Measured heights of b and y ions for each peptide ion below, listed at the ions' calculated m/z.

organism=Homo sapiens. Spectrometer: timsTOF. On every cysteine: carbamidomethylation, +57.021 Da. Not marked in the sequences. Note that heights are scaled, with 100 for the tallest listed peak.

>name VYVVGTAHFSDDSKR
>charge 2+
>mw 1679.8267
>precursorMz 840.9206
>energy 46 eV
- 362.207 (79%) <b3+>
- 390.246 (91%) <y3+>
- 620.300 (63%) <y5+>
- 707.332 (80%) <y6+>
- 854.400 (100%) <y7+>
- 974.509 (30%) <b9+>
- 991.459 (44%) <y8+>
- 1062.496 (56%) <y9+>
- 1220.565 (84%) <y11+>
- 1319.634 (14%) <y12+>
- 1418.702 (52%) <y13+>

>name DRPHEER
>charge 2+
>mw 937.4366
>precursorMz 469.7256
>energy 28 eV
- 272.135 (59%) <b2+>
- 304.162 (59%) <y2+>
- 369.188 (34%) <b3+>
- 433.204 (78%) <y3+>
- 506.247 (29%) <b4+>
- 570.263 (37%) <y4+>
- 635.290 (49%) <b5+>
- 667.316 (100%) <y5+>
- 764.332 (57%) <b6+>

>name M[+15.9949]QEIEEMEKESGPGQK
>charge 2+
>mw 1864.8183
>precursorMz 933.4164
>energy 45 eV
- 275.171 (100%) <y2+>
- 405.144 (12%) <b3+>
- 429.246 (42%) <y4+>
- 486.267 (38%) <y5+>
- 518.228 (35%) <b4+>
- 573.299 (73%) <y6+>
- 702.342 (59%) <y7+>
- 776.313 (25%) <b6+>
- 830.437 (75%) <y8+>
- 959.479 (55%) <y9+>
- 1090.520 (55%) <y10+>
- 1219.562 (59%) <y11+>
- 1348.605 (40%) <y12+>

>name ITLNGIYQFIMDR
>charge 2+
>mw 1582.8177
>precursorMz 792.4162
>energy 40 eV
- 421.186 (35%) <y3+>
- 534.270 (28%) <y4+>
- 612.372 (55%) <b6+>
- 681.339 (91%) <y5+>
- 809.397 (100%) <y6+>
- 972.461 (34%) <y7+>
- 1085.545 (31%) <y8+>
- 1142.566 (54%) <y9+>

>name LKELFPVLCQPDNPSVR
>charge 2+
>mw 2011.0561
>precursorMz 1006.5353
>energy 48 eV
- 371.229 (40%) <b3+>
- 458.272 (23%) <y4+>
- 484.313 (30%) <b4+>
- 572.315 (50%) <y5+>
- 631.381 (62%) <b5+>
- 784.395 (45%) <y7+>
- 827.503 (44%) <b7+>
- 912.453 (100%) <y8+>
- 1100.617 (5%) <b9+>
- 1284.636 (36%) <y11+>
- 1381.689 (41%) <y12+>

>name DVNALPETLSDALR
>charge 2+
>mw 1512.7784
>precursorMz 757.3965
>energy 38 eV
- 329.146 (58%) <b3+>
- 400.183 (100%) <b4+>
- 474.267 (29%) <y4+>
- 513.267 (18%) <b5+>
- 561.299 (26%) <y5+>
- 674.383 (16%) <y6+>
- 775.431 (20%) <y7+>
- 840.410 (30%) <b8+>
- 904.473 (13%) <y8+>
- 953.494 (19%) <b9+>
- 1001.526 (85%) <y9+>
- 1114.610 (18%) <y10+>
- 1299.690 (13%) <y12+>

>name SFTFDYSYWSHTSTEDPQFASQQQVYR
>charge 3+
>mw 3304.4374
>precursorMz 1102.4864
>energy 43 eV
- 437.251 (85%) <y3+>
- 598.251 (56%) <b5+>
- 676.341 (100%) <y11++>
- 693.368 (43%) <y5+>
- 908.458 (40%) <y7+>
- 979.496 (22%) <y8+>
- 1090.448 (54%) <b18++>
- 1126.564 (52%) <y9+>
- 1307.046 (82%) <b22++>
- 1536.176 (40%) <y25++>

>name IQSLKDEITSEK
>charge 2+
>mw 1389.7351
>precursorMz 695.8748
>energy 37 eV
- 329.182 (75%) <b3+>
- 464.235 (48%) <y4+>
- 685.388 (64%) <b6+>
- 949.484 (100%) <y8+>
- 1028.562 (40%) <b9+>
- 1062.568 (28%) <y9+>
- 1149.600 (84%) <y10+>

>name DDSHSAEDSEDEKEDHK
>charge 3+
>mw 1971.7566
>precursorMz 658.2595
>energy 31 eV
- 284.172 (64%) <y2+>
- 393.193 (56%) <y6++>
- 429.149 (100%) <b8++>
- 450.707 (28%) <y7++>
- 455.152 (53%) <b4+>
- 515.228 (60%) <y8++>
- 528.241 (61%) <y4+>
- 542.184 (44%) <b5+>
- 558.744 (37%) <y9++>
- 613.221 (7%) <b6+>
- 616.257 (86%) <y10++>
- 656.336 (31%) <y5+>
- 716.297 (53%) <y12++>
- 723.269 (83%) <b13++>
- 742.264 (54%) <b7+>
- 759.813 (58%) <y13++>
- 785.379 (54%) <y6+>
- 828.343 (65%) <y14++>
- 845.303 (65%) <b15++>
- 857.291 (72%) <b8+>
- 900.406 (34%) <y7+>
- 913.833 (61%) <b16++>
- 944.323 (66%) <b9+>
- 1029.448 (45%) <y8+>
- 1073.365 (55%) <b10+>
- 1116.480 (70%) <y9+>
- 1188.392 (20%) <b11+>
- 1317.435 (8%) <b12+>

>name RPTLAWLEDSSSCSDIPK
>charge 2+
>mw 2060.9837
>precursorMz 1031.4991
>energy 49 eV
- 357.250 (33%) <y3+>
- 468.293 (100%) <b4+>
- 559.309 (55%) <y5+>
- 1082.563 (72%) <b9+>
- 1169.595 (36%) <b10+>

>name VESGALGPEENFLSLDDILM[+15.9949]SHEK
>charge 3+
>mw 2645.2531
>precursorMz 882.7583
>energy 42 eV
- 500.246 (27%) <y4+>
- 557.293 (63%) <b6+>
- 614.314 (100%) <b7+>
- 647.282 (32%) <y5+>
- 652.314 (37%) <y11++>
- 708.856 (22%) <y12++>
- 840.410 (70%) <b9+>
- 873.450 (57%) <y7+>
- 1045.491 (30%) <y18++>
- 1083.495 (29%) <b11+>
- 1103.504 (22%) <y9+>
- 1209.578 (43%) <y22++>
- 1230.564 (23%) <b12+>
- 1303.620 (5%) <y11+>

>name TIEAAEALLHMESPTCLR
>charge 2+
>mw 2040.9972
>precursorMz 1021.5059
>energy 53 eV
- 615.298 (100%) <b6+>
- 646.334 (48%) <y5+>
- 686.336 (68%) <b7+>
- 733.366 (82%) <y6+>
- 799.420 (80%) <b8+>
- 862.409 (36%) <y7+>
- 912.504 (60%) <b9+>
- 993.449 (72%) <y8+>
- 1049.563 (23%) <b10+>
- 1130.508 (61%) <y9+>
- 1243.592 (66%) <y10+>

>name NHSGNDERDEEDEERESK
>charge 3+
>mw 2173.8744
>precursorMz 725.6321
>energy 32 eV
- 252.109 (68%) <b2+>
- 339.141 (48%) <b3+>
- 396.163 (33%) <b4+>
- 446.704 (73%) <y7++>
- 455.692 (95%) <b8++>
- 513.205 (40%) <b9++>
- 519.289 (47%) <y4+>
- 625.232 (100%) <b6+>
- 642.248 (68%) <b11++>
- 648.331 (51%) <y5+>
- 754.275 (18%) <b7+>
- 764.283 (38%) <b13++>
- 775.832 (60%) <y12++>
- 777.374 (34%) <y6+>
- 828.804 (90%) <b14++>
- 892.401 (47%) <y7+>
- 918.878 (69%) <y15++>
- 962.394 (77%) <y16++>
- 1021.443 (56%) <y8+>
- 1265.513 (19%) <y10+>